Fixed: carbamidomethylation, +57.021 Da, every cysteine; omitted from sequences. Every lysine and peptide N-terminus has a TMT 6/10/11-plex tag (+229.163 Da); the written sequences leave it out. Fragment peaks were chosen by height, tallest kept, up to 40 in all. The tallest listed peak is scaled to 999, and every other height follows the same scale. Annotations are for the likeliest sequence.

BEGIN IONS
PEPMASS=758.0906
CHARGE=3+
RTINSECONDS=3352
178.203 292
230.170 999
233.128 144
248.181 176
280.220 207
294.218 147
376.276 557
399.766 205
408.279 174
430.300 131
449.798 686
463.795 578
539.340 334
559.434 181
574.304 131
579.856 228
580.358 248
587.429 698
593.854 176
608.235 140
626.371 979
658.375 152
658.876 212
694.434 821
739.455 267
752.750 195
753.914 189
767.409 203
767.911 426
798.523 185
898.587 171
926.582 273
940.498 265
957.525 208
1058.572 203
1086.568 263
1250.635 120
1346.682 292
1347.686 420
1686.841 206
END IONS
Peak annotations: {"y1 +K": 376.28, "y2 +Y": 539.34, "y3 +S": 626.37, "y4 +I": 739.46, "y5 +W(diox)": 957.53, "y6 +E": 1086.57, "y8 +PY": 1346.68, "b1 +K": 587.43, "b1²⁺": 294.22, "b3 +PN": 798.52, "b3²⁺": 399.77, "b4 +Q": 926.58, "b4²⁺": 463.80, "b6²⁺ +PY": 593.85, "b7²⁺ +E": 658.38, "b8²⁺ +W(diox)": 767.41, "y5-NH3": 940.50, "a1": 559.43, "a4": 898.59, "PYEW(diox) internal": 608.24, "intact tag": 230.17, "b7²⁺ iso1": 658.88, "y8 iso1": 1347.69}
Peptide: KPNQPYEW(diox)ISYK (90%)
Modified residues: dioxidation on W8; Molecular formula: C98[13C]12H165N20[15N]3O28; Theoretical neutral mass: 2271.2508 Da; Precursor mass error: -0.4 ppm; Intensity explained: 63%; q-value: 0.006; Protein match: Long-chain-fatty-acid--CoA ligase 1 (Acsl1, P41216); Taxon: Mus musculus; Measured neutral mass: 2271.250 Da; Order taken from the database: P2-N3, P5-Y6

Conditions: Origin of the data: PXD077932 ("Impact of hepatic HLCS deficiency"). Taxonomy: Mus musculus. Sample details: run type: fraction series; material: liver; genotype: Hlcs floxed; time: 24 h fasted; tmt mix: eGFP-injected control and iCre-injected Hlcs liver knockout; fraction: 12. Digestion was done with trypsin. Spectra were recorded on Orbitrap Fusion Lumos using HCD fragmentation.